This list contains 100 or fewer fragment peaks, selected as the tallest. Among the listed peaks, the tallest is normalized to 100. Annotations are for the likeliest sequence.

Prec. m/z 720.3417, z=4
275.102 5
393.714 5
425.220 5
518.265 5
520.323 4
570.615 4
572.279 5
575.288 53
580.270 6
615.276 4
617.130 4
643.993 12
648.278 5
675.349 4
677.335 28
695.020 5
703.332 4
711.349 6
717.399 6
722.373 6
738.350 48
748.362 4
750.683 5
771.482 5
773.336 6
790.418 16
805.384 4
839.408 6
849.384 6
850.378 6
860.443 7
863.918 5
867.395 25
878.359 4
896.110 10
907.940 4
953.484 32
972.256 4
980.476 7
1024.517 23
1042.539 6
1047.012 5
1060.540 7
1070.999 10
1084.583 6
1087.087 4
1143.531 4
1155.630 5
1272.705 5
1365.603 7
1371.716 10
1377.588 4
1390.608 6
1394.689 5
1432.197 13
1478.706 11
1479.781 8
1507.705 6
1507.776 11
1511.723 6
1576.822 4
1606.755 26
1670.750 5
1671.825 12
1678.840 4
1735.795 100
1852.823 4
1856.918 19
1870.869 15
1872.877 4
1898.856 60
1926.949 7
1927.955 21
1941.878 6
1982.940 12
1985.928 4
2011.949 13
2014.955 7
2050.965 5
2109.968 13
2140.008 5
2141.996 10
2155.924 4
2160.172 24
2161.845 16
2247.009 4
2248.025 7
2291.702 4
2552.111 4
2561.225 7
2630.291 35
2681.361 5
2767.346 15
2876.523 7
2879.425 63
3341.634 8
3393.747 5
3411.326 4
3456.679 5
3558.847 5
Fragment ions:
y4: 518.265
y5 +G: 575.288
y6 +Y: 738.350
y7 +E: 867.395
y8 +I: 980.476
y9 +Y: 1143.531
b4: 425.220
b5 +F: 572.279
b11: 1365.603
b12 +L: 1478.706
b13 +Q: 1606.755
b14 +E: 1735.795
b15 +Y: 1898.856
b16 +I: 2011.949
b17++ +E: 1070.999
y7-H2O: 849.384
y7-NH3: 850.378
y12-H2O++: 748.362
y16-NH3: 2014.955
y17-H2O: 2141.996
a15: 1870.869
Assignment: SISHFM[Oxidation]QFPHHLQEYIEYGQQSR (prob. 80%); SISHFMQFP[Oxidation]HHLQEYIEYGQQSR (prob. 10%)
Localization is not certain.
Source protein: CCR4-NOT transcription complex subunit 1 (Cnot1, Q6ZQ08)
Species: Mus musculus
Precursor neutral mass: 2877.338 Da

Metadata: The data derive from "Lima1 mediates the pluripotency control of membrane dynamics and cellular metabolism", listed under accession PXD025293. Derived from Mus musculus. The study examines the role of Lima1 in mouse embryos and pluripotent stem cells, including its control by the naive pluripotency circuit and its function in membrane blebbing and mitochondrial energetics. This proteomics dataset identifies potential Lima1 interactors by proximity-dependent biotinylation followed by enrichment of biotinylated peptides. Recorded for this sample: treatment: proximity-dependent biotinylation of Lima1 interactors; extract: anti-biotin antibody enrichment of biotinylated peptides. Peptides were generated by digestion with trypsin. Acquisition was done on timsTOF Pro. Fragment peaks have been charge-reduced to 1+ wherever their charge could be determined.